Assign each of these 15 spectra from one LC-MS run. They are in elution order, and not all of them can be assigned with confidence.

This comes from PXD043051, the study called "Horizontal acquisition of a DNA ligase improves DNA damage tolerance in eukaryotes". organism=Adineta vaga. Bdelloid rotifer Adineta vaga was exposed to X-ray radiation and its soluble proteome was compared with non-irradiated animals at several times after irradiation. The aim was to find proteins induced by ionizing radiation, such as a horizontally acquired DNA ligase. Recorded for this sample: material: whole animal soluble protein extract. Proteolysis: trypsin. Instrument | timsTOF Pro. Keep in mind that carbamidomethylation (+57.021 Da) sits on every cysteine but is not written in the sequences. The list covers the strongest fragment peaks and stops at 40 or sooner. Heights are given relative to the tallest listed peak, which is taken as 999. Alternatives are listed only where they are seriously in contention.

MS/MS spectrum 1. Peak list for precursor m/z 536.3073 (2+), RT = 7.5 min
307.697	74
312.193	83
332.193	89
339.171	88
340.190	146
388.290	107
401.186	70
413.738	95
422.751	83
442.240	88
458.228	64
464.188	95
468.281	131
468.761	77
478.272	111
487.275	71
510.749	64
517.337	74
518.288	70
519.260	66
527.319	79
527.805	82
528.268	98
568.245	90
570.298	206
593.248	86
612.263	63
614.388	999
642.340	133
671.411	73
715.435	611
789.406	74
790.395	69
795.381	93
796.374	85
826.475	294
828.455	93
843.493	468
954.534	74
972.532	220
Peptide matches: {"VEQTPEIKK": "98%"}
Modifications: none
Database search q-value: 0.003
Precursor neutral mass: 1070.600 Da
Explained peaks: 307.697 y5²⁺, 339.171 b3-H2O, 388.290 y3, 413.738 y7-NH3²⁺, 458.228 b4, 468.281 int(PEIK), 517.337 y4, 614.388 y5, 715.435 y6, 826.475 y7-NH3, 843.493 y7, 954.534 y8-H2O, 972.532 y8

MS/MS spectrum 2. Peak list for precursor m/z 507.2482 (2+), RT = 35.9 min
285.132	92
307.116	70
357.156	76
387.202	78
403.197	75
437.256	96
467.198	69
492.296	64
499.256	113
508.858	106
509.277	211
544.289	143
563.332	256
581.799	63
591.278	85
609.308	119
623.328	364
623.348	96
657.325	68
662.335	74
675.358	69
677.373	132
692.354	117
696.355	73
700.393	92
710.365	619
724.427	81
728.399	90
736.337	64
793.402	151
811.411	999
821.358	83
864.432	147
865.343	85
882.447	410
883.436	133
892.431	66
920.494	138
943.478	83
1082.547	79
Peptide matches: {"MATSWYVR": "95%"}
Modifications: none
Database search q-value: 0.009
Precursor neutral mass: 1012.482 Da
Explained peaks: 437.256 y3, 623.328 y4, 692.354 y5-H2O, 710.365 y5, 793.402 y6-H2O, 811.411 y6, 821.358 b7-H2O, 864.432 y7-H2O, 882.447 y7

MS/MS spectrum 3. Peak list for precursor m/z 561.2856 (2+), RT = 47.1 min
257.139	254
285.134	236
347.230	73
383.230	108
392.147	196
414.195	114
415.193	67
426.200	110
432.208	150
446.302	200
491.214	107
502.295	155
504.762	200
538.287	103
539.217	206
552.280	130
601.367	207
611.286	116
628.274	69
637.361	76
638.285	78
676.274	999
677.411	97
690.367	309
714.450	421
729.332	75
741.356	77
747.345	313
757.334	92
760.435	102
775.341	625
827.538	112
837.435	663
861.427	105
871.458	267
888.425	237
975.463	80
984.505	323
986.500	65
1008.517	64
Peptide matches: {"HFFEDVLSK": "98%"}
Modifications: none
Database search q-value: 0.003
Precursor neutral mass: 1120.557 Da
Explained peaks: 257.139 a2, 285.134 b2, 347.230 y3, 392.147 int(FED), 414.195 b3-H2O, 432.208 b3, 446.302 y4, 491.214 int(FEDV), 539.217 int(FFED), 552.280 precursor-H2O²⁺, 676.274 b5, 690.367 y6, 747.345 a6, 757.334 b6-H2O, 775.341 b6, 837.435 y7, 888.425 b7, 975.463 b8, 984.505 y8

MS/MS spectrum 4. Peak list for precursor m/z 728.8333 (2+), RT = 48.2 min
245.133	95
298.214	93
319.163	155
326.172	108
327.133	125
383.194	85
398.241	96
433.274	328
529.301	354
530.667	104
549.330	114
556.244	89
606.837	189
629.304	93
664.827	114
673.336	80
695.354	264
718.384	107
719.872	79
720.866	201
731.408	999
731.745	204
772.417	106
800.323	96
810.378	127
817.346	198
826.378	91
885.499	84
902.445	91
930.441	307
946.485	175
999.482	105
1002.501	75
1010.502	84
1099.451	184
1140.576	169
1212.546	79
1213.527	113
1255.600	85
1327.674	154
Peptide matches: {"IMLCEDFNSATR": "90%"}
Modifications: only the fixed ones
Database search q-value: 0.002
Precursor neutral mass: 1455.652 Da
Explained peaks: 245.133 b2, 695.354 y6, 810.378 y7, 1099.451 y9, 1212.546 y10

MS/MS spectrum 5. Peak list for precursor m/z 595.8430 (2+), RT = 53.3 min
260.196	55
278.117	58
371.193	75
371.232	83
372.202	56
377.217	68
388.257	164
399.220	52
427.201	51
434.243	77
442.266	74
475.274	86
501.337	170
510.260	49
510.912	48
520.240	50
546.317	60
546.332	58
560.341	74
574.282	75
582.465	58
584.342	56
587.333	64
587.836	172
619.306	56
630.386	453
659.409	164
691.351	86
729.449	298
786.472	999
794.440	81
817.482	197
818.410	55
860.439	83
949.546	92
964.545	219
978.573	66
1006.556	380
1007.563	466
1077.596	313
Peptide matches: {"LAGYGVELQIK": "99%"}
Modifications: none
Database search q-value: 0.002
Precursor neutral mass: 1189.671 Da
Explained peaks: 260.196 y2, 371.193 int(ELQ), 371.232 y3-NH3, 388.257 y3, 475.274 y8²⁺, 501.337 y4, 587.333 precursor-NH3²⁺, 630.386 y5, 729.449 y6, 786.472 y7, 949.546 y8, 1006.556 y9, 1007.563 y9 iso1, 1077.596 y10

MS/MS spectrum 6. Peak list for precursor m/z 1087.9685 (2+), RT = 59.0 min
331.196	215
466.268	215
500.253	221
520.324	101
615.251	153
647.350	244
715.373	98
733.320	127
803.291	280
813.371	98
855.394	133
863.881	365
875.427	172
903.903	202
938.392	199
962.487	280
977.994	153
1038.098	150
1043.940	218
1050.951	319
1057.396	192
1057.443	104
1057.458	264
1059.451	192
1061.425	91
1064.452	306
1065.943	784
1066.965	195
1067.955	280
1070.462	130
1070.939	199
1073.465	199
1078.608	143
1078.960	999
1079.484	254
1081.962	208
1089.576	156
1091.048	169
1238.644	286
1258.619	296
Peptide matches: no confident match
Precursor neutral mass: 2173.922 Da

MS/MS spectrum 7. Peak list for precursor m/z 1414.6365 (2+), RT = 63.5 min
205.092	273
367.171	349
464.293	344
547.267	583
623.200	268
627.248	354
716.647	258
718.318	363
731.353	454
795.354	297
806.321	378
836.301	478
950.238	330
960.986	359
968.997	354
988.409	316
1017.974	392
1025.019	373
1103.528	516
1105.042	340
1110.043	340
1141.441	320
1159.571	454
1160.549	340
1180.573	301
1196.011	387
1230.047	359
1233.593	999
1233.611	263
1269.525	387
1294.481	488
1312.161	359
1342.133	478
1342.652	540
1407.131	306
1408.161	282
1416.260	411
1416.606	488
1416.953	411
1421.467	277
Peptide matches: no peptide assigned
Precursor neutral mass: 2827.258 Da

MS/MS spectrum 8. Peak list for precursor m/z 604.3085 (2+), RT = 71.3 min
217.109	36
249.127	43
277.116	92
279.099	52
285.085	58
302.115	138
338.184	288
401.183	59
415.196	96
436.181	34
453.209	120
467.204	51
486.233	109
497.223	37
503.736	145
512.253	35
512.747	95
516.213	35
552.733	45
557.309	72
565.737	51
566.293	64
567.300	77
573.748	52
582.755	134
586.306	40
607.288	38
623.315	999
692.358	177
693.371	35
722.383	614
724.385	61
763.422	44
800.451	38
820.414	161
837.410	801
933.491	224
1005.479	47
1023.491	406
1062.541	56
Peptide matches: {"ALWDVGLDYR": "99%"}
Modifications: none
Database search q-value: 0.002
Precursor neutral mass: 1206.602 Da
Explained peaks: 279.099 int(DY), 302.115 int(WD), 338.184 y2, 401.183 int(WDV), 415.196 int(LWD), 436.181 y3-NH3, 453.209 y3, 486.233 b4, 503.736 y8-NH3²⁺, 512.253 y8²⁺, 566.293 y4, 623.315 y5, 722.383 y6, 837.410 y7, 1005.479 y8-H2O, 1023.491 y8

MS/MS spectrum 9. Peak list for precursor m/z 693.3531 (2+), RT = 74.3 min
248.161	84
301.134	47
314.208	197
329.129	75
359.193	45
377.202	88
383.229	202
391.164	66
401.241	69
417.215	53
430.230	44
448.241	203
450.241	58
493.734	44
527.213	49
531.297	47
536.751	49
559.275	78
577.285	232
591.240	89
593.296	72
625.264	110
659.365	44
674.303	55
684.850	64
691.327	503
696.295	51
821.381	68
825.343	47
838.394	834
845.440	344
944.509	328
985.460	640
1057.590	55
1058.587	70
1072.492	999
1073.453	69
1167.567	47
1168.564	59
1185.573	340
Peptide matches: not identified
Precursor neutral mass: 1384.692 Da

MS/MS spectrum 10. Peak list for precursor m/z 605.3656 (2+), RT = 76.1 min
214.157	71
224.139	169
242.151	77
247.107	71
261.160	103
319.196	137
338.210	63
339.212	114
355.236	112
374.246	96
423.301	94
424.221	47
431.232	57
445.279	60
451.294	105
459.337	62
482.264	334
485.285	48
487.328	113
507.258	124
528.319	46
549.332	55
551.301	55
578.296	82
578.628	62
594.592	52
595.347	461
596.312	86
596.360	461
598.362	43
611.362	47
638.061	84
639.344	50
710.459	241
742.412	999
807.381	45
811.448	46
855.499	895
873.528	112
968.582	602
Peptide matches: none found
Precursor neutral mass: 1208.717 Da

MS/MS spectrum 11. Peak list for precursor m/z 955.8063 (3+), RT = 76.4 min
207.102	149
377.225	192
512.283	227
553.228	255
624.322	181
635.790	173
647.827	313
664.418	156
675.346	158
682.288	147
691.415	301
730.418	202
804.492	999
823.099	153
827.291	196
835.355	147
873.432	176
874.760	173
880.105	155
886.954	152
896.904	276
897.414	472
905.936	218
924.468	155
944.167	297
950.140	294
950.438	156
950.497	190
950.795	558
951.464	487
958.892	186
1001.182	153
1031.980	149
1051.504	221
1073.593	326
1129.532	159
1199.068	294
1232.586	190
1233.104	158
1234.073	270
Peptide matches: none found
Precursor neutral mass: 2864.397 Da

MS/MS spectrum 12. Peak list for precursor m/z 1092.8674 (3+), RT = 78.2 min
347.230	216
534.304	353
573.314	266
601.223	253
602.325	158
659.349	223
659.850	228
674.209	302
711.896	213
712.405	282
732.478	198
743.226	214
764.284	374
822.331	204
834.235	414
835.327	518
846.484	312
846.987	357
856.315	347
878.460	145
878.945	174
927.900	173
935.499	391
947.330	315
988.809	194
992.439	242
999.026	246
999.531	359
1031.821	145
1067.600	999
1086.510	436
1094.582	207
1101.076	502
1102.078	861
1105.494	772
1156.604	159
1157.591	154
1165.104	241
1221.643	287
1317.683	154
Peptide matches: no peptide assigned
Precursor neutral mass: 3275.580 Da
Several fragments fit a peptide of similar m/z: GGSMHMYAPNFYGGNGIVGAQVPLGAGVAFAHK, 3+, precursor 1092.52. Ions: 573.314 y5, 601.223 b6, 764.284 b7, 835.327 b8, 1067.600 y11

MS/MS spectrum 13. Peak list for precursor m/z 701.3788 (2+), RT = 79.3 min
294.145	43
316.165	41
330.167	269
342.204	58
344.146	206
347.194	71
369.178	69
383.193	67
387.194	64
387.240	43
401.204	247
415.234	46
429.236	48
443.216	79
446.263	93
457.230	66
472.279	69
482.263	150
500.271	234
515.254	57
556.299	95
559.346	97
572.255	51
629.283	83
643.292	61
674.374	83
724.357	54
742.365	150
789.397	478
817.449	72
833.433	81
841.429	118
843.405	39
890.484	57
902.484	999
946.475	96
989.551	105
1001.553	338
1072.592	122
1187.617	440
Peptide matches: {"TIDAVIDDLVEAK": "99%"}
Modifications: none
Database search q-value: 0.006
Precursor neutral mass: 1400.743 Da
Explained peaks: 330.167 b3, 342.204 int(LVE), 344.146 int(IDD), 347.194 y3, 383.193 b4-H2O, 401.204 b4, 429.236 y4-NH3, 443.216 int(VIDD), 446.263 y4, 457.230 int(IDDL), 472.279 a5, 482.263 b5-H2O, 500.271 b5, 559.346 y5, 674.374 y6, 789.397 y7, 843.405 b8, 902.484 y8, 1001.553 y9, 1072.592 y10, 1187.617 y11

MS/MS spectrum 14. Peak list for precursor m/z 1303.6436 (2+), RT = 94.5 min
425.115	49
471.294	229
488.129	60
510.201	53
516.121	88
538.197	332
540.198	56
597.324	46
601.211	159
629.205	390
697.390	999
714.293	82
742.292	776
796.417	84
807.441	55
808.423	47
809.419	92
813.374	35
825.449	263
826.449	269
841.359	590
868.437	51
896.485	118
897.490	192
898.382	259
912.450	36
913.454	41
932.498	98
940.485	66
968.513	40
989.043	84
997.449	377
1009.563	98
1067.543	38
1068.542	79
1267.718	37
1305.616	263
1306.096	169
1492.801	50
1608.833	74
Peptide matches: no reliable match
Precursor neutral mass: 2605.273 Da

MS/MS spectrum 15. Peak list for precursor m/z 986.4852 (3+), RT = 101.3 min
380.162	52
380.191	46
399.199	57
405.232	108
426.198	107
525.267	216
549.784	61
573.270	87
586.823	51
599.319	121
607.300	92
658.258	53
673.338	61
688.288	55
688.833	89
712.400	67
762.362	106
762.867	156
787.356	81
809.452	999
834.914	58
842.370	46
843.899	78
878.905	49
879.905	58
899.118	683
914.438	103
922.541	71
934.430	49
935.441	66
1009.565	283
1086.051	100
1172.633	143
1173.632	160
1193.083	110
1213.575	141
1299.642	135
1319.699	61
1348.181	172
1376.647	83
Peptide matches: unassigned
Precursor neutral mass: 2956.434 Da